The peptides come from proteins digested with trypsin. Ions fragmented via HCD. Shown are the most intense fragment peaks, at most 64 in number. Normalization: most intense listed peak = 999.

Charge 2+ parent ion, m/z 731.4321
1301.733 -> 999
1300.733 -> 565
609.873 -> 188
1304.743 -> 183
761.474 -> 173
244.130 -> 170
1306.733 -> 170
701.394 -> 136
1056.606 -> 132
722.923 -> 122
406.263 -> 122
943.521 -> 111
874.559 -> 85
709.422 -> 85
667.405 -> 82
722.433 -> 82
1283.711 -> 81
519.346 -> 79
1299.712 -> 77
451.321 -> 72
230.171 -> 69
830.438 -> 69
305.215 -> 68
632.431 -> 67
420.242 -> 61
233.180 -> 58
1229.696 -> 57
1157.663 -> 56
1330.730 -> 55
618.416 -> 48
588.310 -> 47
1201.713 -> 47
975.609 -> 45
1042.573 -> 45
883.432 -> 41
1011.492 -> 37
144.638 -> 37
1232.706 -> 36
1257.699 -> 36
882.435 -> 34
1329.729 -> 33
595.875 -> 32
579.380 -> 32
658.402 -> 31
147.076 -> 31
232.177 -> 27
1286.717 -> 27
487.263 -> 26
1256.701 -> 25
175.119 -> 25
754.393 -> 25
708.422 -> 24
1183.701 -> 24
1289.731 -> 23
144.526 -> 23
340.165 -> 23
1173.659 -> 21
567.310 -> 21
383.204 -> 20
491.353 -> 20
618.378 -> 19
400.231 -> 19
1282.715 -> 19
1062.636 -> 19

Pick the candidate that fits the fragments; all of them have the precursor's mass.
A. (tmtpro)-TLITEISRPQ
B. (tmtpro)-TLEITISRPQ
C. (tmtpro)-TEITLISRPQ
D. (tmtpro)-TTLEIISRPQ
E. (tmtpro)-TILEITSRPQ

Answer: E
b and y ions matched to peaks: 14 for A, 14 for B, 10 for C, 10 for D and 18 for E.

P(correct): 99%
Fragment annotation:
| m/z | ion |
|---|---|
| 609.873 | b8^2+ |
| 761.474 | b4 |
| 244.130 | y2 |
| 701.394 | y6 |
| 1056.606 | y9 |
| 722.923 | precursor-NH3^2+ |
| 406.263 | b1 |
| 943.521 | y8 |
| 874.559 | b5 |
| 722.433 | precursor-H2O^2+ |
| 519.346 | b2 |
| 830.438 | y7 |
| 305.215 | intact tag |
| 632.431 | b3 |
| 588.310 | y5 |
| 1201.713 | b8-NH3 |
| 975.609 | b6 |
| 658.402 | b9^2+ |
| 147.076 | y1 |
| 487.263 | y4 |
| 383.204 | y3-NH3 |
| 491.353 | a2 |
| 400.231 | y3 |
| 1062.636 | b7 |